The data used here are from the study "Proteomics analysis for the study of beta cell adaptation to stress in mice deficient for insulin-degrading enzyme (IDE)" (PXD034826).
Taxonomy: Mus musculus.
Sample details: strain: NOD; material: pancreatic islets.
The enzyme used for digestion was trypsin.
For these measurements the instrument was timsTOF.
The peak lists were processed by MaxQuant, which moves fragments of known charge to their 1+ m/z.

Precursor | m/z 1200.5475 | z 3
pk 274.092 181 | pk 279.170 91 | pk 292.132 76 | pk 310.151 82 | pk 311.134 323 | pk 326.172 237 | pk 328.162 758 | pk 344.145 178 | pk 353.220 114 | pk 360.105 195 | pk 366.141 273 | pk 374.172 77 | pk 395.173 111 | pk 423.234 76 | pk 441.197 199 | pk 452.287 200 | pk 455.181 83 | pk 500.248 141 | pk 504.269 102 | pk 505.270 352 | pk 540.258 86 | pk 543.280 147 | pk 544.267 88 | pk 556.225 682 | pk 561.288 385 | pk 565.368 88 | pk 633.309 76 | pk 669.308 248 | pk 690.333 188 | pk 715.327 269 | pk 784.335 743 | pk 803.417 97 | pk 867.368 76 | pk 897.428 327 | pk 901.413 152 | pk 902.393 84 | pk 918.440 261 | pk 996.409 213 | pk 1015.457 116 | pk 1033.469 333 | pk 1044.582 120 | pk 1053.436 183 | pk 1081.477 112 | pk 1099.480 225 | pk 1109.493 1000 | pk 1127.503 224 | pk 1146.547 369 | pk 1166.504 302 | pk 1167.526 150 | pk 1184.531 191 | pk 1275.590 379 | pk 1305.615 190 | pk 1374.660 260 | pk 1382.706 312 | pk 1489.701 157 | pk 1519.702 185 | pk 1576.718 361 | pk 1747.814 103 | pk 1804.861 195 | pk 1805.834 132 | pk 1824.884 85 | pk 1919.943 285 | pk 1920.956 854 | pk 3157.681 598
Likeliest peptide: EPWDGKDGELPVEDDIDLSDVELDDLEK(+57.02)DEL (prob. 20%); alternatively EPWDGKDGELPVEDDIDLSDVELDDLEKD(+57.02)EL (prob. 10%); alternatively EPWDGKDGELPVEDDIDLSDVELDDLEKDE(+57.02)L (prob. 5%)
The fragments leave the site open.
Observed mass: 3598.621 Da
What each peak is for the leading candidate:
pk 274.092 181 [n/a] | pk 279.170 91 [n/a] | pk 292.132 76 [n/a] | pk 310.151 82 [n/a] | pk 311.134 323 [n/a] | pk 326.172 237 [int(PVE)] | pk 328.162 758 [n/a] | pk 344.145 178 [int(VED)] | pk 353.220 114 [n/a] | pk 360.105 195 [int(EDD)] | pk 366.141 273 [n/a] | pk 374.172 77 [n/a] | pk 395.173 111 [b3-H2O] | pk 423.234 76 [n/a] | pk 441.197 199 [int(PVED)] | pk 452.287 200 [n/a] | pk 455.181 83 [n/a] | pk 500.248 141 [n/a] | pk 504.269 102 [n/a] | pk 505.270 352 [n/a] | pk 540.258 86 [n/a] | pk 543.280 147 [y4-H2O] | pk 544.267 88 [y4-NH3] | pk 556.225 682 [int(PVEDD)] | pk 561.288 385 [y4] | pk 565.368 88 [n/a] | pk 633.309 76 [n/a] | pk 669.308 248 [int(PVEDDI)] | pk 690.333 188 [y5] | pk 715.327 269 [n/a] | pk 784.335 743 [b14^2] | pk 803.417 97 [y6] | pk 867.368 76 [b8-H2O] | pk 897.428 327 [n/a] | pk 901.413 152 [y7-NH3] | pk 902.393 84 [n/a] | pk 918.440 261 [y7] | pk 996.409 213 [b9-H2O] | pk 1015.457 116 [y8-H2O] | pk 1033.469 333 [y8] | pk 1044.582 120 [n/a] | pk 1053.436 183 [n/a] | pk 1081.477 112 [n/a] | pk 1099.480 225 [n/a] | pk 1109.493 1000 [b10-H2O] | pk 1127.503 224 [b10] | pk 1146.547 369 [y9] | pk 1166.504 302 [n/a] | pk 1167.526 150 [n/a] | pk 1184.531 191 [n/a] | pk 1275.590 379 [y10] | pk 1305.615 190 [b12-H2O] | pk 1374.660 260 [y11] | pk 1382.706 312 [n/a] | pk 1489.701 157 [y12] | pk 1519.702 185 [n/a] | pk 1576.718 361 [y13] | pk 1747.814 103 [n/a] | pk 1804.861 195 [y15] | pk 1805.834 132 [n/a] | pk 1824.884 85 [n/a] | pk 1919.943 285 [n/a] | pk 1920.956 854 [n/a] | pk 3157.681 598 [n/a]